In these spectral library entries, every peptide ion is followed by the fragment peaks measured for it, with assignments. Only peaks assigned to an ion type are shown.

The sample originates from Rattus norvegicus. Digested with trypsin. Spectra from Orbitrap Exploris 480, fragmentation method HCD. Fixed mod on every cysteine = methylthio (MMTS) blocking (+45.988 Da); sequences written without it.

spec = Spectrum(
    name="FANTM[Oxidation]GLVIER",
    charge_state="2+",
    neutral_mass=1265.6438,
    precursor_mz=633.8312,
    MZ=[120.081,175.119,191.118,216.097,219.113,304.161,333.156,417.246,467.756,515.770,516.266,516.313,551.783,624.820,625.316,629.404,686.424,769.458,833.454,870.504,984.549,1048.545],
    y=[100,38,47,11,41,18,19,34,13,28,16,25,11,11,14,12,87,24,42,28,22,34],
    label=["immonium F","y1","a2","int. NT","b2","y2","b3","y3","y8 2+","y9-H2O 2+","y9-NH3 2+","y4","y10-NH3 2+","parent-H2O 2+","parent-NH3 2+","y5","y6","y7-CH4SO","y7","y8-CH4SO","y9-CH4SO","y9"]
)
How sure: 0.99

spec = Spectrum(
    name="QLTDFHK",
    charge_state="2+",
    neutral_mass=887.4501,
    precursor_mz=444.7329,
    MZ=[110.071,120.080,129.102,130.086,147.113,214.155,284.172,324.163,431.240,435.729,436.223,440.217,546.266,587.286,647.315],
    y=[100,17,50,28,51,19,21,20,27,46,66,18,19,13,53],
    label=["immonium H","immonium F","y1-H2O","y1-NH3","y1","a2","y2","y5 2+","y3","parent-H2O 2+","parent-NH3 2+","b4-H2O","y4","b5-H2O","y5"]
)
How sure: 0.99